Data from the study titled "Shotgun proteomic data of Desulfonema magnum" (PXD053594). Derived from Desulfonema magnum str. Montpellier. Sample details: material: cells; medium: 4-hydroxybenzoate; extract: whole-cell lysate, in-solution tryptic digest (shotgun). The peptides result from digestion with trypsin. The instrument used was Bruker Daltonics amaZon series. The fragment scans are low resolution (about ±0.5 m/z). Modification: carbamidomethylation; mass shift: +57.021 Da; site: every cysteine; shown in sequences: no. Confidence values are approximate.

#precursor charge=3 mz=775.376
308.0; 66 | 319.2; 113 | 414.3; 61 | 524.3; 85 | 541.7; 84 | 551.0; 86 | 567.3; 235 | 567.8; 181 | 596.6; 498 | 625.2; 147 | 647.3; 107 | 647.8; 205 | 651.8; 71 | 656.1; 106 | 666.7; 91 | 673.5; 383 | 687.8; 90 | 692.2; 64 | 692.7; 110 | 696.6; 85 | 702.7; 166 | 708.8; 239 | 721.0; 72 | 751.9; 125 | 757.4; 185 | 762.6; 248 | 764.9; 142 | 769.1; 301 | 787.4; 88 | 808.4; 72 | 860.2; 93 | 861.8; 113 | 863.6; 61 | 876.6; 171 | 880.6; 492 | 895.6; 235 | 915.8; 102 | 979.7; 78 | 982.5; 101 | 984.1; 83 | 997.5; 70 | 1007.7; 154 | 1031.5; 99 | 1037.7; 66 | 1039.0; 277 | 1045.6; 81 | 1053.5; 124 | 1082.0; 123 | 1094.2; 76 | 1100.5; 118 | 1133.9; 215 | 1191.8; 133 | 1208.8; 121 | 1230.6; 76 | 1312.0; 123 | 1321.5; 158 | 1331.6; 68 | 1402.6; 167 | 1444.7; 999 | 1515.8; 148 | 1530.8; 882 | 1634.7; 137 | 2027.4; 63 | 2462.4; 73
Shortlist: {"AFLYHDHFCPGVTSGYLLVK": "90%"}
Monoisotopic mass: 2323.1460 Da; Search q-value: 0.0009; From protein: Formylmethanofuran dehydrogenase subunit E domain-containing protein (dnm_057640, A0A975BQA2); Protein's organism: Desulfonema magnum
Peak labels: 567.3 -> y11++ | 596.6 -> b9++ | 647.8 -> y12++ | 656.1 -> b17+++ | 673.5 -> b11++ | 692.7 -> y6 | 702.7 -> y18+++ | 721.0 -> y13++ | 751.9 -> y19+++ | 762.6 -> y7-NH3 | 769.1 -> p-H2O+++ | 863.6 -> y8-NH3 | 880.6 -> y8 | 915.8 -> y16++ | 979.7 -> y9 | 997.5 -> y17++ | 1031.5 -> b8 | 1053.5 -> y18++ | 1133.9 -> y11 | 1191.8 -> b9 | 1444.7 -> b12